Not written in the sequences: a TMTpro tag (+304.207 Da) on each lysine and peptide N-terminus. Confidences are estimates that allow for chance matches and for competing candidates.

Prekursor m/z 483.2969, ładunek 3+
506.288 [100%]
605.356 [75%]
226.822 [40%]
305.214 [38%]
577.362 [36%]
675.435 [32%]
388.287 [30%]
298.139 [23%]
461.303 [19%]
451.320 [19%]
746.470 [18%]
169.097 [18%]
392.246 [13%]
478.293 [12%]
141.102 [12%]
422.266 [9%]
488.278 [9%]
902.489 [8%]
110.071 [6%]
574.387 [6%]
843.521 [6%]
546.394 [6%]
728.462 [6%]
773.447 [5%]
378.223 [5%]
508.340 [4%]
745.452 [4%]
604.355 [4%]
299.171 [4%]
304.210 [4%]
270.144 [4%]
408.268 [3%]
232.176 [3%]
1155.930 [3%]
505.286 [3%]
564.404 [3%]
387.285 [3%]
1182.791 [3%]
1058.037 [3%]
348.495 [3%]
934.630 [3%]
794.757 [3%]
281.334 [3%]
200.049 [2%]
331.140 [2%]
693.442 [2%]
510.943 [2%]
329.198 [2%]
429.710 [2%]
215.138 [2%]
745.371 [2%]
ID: SNVPAE[Dehydrated]LK
P(correct): 60%
Next best: none found
Precursor neutral mass: 1446.869 Da
Annotated peaks: 141.102 = internal PA-28 | 169.097 = internal PA | 305.214 = intact tag | 392.246 = b1 | 422.266 = y5^2+ | 451.320 = y1 | 478.293 = a2 | 488.278 = b2-18 | 506.288 = b2 | 546.394 = y2-18 | 564.404 = y2 | 577.362 = a3 | 605.356 = b3 | 675.435 = y3 | 728.462 = y4-18 | 745.452 = a5 | 746.470 = y4 | 773.447 = b5 | 843.521 = y5

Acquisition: The sample was digested using trypsin. Instrument = Orbitrap Fusion Lumos.